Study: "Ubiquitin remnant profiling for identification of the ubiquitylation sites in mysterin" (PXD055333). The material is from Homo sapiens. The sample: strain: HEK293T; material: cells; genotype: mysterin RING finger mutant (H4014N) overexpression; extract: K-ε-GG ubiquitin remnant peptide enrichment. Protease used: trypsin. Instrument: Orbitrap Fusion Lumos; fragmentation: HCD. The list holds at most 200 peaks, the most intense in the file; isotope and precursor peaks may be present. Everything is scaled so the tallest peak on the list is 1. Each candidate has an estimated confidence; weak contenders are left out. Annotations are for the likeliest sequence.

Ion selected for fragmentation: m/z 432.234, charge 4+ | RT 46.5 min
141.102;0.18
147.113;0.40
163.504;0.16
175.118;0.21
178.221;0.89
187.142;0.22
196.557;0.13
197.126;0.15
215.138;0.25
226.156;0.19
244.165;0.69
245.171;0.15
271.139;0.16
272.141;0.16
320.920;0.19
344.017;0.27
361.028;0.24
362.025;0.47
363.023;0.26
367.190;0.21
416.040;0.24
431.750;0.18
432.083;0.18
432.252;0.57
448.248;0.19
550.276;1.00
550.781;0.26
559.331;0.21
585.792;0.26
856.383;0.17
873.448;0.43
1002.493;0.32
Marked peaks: 147.11 (y1); 187.14 (a2); 197.13 (b2-H2O); 215.14 (b2); 226.16 (y2-H2O); 244.17 (y2); 245.17 (y2 iso1); 367.19 (y9³⁺); 550.28 (y9²⁺); 550.78 (y9²⁺ iso1); 585.79 (y10²⁺); 873.45 (y7); 1002.49 (y8)
Peptide: LTK(gg)VAPEGWKEEPK
Confidence: confident, 99%
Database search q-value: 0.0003
Source protein: Tyrosine-protein phosphatase non-receptor type 13 (PTPN13, Q12923)
Organism: Homo sapiens
Observed mass: 1724.907 Da
Order not fixed by the main ion series: L1-T2, K3-V4, G8-E12